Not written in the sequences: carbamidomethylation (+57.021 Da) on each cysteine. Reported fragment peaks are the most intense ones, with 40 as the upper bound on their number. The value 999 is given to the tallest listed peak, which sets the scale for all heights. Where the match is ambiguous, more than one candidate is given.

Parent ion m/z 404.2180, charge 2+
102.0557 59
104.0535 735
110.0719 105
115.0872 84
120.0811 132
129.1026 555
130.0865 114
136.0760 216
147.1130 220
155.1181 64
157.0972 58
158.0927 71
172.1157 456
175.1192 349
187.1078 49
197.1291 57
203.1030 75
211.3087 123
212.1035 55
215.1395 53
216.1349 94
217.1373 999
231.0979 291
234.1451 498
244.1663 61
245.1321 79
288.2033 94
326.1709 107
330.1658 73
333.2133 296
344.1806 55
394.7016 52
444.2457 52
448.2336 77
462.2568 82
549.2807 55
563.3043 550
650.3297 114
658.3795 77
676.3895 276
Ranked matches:
1. MLTEVSK, 99%
Elemental formula: C34H62N8O12S | Matched intensity: 72% | Bonds covered: 6 of 6 | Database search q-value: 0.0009 | Observed mass: 806.421 Da
Peak identities:
* 147.1130 = y(1)
* 234.1451 = y(2)
* 333.2133 = y(3)
* 462.2568 = y(4)
* 563.3043 = y(5)
* 676.3895 = y(6)
* 245.1321 = b(2)
* 129.1026 = y(1)-H2O
* 130.0865 = y(1)-NH3
* 216.1349 = y(2)-H2O
* 444.2457 = y(4)-H2O
* 658.3795 = y(6)-H2O
* 217.1373 = a(2)
* 187.1078 = internal-VS
* 197.1291 = internal-LT-H2O
* 203.1030 = internal-TE-CO
* 215.1395 = internal-LT
* 231.0979 = internal-TE
* 326.1709 = internal-LTE-H2O
* 330.1658 = internal-TEV
* 344.1806 = internal-LTE
* 102.0557 = immonium E
* 104.0535 = immonium M

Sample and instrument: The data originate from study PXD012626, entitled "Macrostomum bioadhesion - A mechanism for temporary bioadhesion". Biological source: Macrostomum lignano. Experimental condition: strain: DV1; material: tail tissue; extract: deglycosylated. The enzyme used for digestion was trypsin. Instrument used: Q Exactive. Fragmentation used: HCD.